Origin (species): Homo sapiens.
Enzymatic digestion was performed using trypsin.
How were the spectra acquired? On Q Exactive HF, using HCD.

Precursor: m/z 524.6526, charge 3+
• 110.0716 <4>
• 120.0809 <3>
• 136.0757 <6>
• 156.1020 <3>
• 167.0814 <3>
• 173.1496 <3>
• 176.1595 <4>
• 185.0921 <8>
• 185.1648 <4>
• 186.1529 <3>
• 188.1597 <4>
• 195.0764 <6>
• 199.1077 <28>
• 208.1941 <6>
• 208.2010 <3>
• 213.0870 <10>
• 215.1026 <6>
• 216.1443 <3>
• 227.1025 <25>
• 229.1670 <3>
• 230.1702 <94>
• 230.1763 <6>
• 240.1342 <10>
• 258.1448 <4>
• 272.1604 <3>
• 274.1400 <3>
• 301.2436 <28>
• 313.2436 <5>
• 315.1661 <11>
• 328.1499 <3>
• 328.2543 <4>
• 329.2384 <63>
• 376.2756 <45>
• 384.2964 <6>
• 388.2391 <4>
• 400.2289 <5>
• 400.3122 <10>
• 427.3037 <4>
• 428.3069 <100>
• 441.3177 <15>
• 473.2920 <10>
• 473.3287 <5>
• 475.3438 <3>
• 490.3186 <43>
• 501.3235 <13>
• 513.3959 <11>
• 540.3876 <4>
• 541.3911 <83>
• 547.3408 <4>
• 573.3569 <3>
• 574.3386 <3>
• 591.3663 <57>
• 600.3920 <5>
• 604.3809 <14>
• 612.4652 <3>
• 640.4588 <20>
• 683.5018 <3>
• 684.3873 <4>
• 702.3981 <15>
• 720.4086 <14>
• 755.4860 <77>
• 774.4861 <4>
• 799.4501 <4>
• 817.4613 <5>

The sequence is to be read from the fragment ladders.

Precursor m/z 524.6526 at 3+ works out to 1570.936 Da neutral mass.

Reading from the C-terminal end, the y series starts at water plus a proton (19.018):
y1 376.2756: +357.2578 = K(+229.16)
y2 490.3186: +114.0430 = N
y3 591.3663: +101.0477 = T
y4 720.4086: +129.0423 = E
y5 817.4613: +97.0527 = P
Intact peptide (MH+) less the final y ion: 754.48 = a stretch of undetermined residues

b-ion series, N-terminus onward, starting at 1.007 (a proton):
b1 329.2384: +328.2311 = V with the terminal +229.16
b2 428.3069: +99.0685 = V
b3 541.3911: +113.0842 = L/I
b4 640.4588: +99.0677 = V
b5 755.4860: +115.0272 = D

The peptide (tmt)-VVIVDPETNK(tmt) is the match, with a theoretical mass of 1570.934 Da. The masses do not tell L from I, so that choice is not read from the ladders.

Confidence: 0.99
Peak identities: 185.0921 = int DP-28, 199.1077 = int PE-28, 213.0870 = int DP, 215.1026 = int VD, 227.1025 = int PE, 230.1702 = intact tag, 301.2436 = a1, 328.1499 = int PET, 329.2384 = b1, 376.2756 = y1, 400.2289 = y5-18^2, 400.3122 = a2, 428.3069 = b2, 473.2920 = y2-17, 490.3186 = y2, 513.3959 = a3, 541.3911 = b3, 573.3569 = y3-18, 574.3386 = y3-17, 591.3663 = y3, 612.4652 = a4, 640.4588 = b4, 702.3981 = y4-18, 720.4086 = y4, 755.4860 = b5, 799.4501 = y5-18, 817.4613 = y5